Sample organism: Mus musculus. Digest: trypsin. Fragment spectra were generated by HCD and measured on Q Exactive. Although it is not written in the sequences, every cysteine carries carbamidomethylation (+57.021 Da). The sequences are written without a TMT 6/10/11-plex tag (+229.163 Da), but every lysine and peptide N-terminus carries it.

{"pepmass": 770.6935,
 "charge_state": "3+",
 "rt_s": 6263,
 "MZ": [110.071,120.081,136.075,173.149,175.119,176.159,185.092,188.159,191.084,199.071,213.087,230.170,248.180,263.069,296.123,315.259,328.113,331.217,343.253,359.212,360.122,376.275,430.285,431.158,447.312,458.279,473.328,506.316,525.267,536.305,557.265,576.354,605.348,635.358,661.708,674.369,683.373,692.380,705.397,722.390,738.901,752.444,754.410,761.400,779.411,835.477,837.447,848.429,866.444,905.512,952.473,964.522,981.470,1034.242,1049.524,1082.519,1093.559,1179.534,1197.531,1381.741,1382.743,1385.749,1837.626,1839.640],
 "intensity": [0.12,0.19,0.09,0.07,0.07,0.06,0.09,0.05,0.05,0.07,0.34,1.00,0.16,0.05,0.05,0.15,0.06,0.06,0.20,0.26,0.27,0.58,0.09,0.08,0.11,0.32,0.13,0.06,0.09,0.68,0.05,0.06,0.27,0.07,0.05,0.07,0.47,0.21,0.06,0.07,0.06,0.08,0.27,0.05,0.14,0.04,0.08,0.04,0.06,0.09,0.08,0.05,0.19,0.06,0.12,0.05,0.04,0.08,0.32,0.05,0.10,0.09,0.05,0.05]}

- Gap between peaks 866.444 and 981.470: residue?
  The peaks are 115.026 apart, matching aspartate (D) with residue mass 115.027.

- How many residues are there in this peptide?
  16 amino acid residues.

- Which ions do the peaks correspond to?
  120.08 (F immonium), 185.09 (int DP-CO), 213.09 (int DP), 230.17 (tag ion), 263.07 (int DM(ox)), 328.11 (int DPD), 331.22 (a1+), 359.21 (b1+), 360.12 (int PDM(ox)), 376.28 (y1+), 430.29 (a2+), 431.16 (int PDM(ox)A), 458.28 (b2+), 525.27 (y7-CH4SO++), 536.31 (y2+), 557.27 (y7++), 605.35 (b3+), 674.37 (b4-H2O+), 683.37 (y3+), 692.38 (b4+), 754.41 (y4+), 761.40 (b5-H2O+), 779.41 (b5+), 837.45 (y5-CH4SO+), 848.43 (b6-H2O+), 866.44 (b6+), 952.47 (y6-CH4SO+), 981.47 (b7+), 1049.52 (y7-CH4SO+), 1082.52 (b8+), 1179.53 (b9-H2O+)

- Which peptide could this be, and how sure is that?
  EVFSSSDTDPDM(ox)AFCK
Conf.: firm
Looks chimeric with: IYESIEEAK (2+), giving 447.31 (y2+), 506.32 (b2+), 576.35 (y3+), 635.36 (b3+), 705.40 (y4+), 722.39 (b4+), 835.48 (b5+), 905.51 (y6+), 964.52 (b6+), 1093.56 (b7+)